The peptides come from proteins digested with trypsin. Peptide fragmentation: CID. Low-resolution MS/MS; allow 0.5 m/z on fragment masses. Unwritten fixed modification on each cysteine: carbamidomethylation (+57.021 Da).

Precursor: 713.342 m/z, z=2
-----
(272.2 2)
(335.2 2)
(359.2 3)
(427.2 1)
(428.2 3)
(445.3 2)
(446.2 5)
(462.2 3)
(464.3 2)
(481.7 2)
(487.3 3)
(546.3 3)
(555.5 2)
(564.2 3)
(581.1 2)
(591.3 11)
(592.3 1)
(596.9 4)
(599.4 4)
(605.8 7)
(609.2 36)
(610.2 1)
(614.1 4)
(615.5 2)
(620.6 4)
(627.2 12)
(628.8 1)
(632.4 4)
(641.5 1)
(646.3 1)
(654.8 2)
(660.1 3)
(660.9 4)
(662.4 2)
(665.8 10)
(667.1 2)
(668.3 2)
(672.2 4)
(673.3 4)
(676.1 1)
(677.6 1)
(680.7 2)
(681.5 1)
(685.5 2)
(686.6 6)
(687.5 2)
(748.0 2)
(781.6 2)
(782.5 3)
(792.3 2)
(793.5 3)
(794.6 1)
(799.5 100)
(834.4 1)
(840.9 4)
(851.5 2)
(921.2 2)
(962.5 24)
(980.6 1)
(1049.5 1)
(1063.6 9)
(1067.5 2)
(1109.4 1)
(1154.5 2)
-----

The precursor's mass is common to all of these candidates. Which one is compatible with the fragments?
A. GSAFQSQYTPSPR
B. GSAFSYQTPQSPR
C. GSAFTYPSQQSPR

Choose C, GSAFTYPSQQSPR. b and y ions that find a matching peak: 7 for A, 9 for B and 14 for C.

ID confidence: firm
Peak annotations: 272.2 -> y2 | 359.2 -> y3 | 446.2 -> b5-H2O | 464.3 -> b5 | 487.3 -> y4 | 599.4 -> a6 | 605.8 -> y10(2+) | 609.2 -> b6-H2O | 610.2 -> b6-H2O 13C | 615.5 -> y5 | 627.2 -> b6 | 782.5 -> y7-NH3 | 793.5 -> b8-H2O | 794.6 -> b8-H2O 13C | 799.5 -> y7 | 962.5 -> y8 | 1063.6 -> y9 | 1067.5 -> b10 | 1154.5 -> b11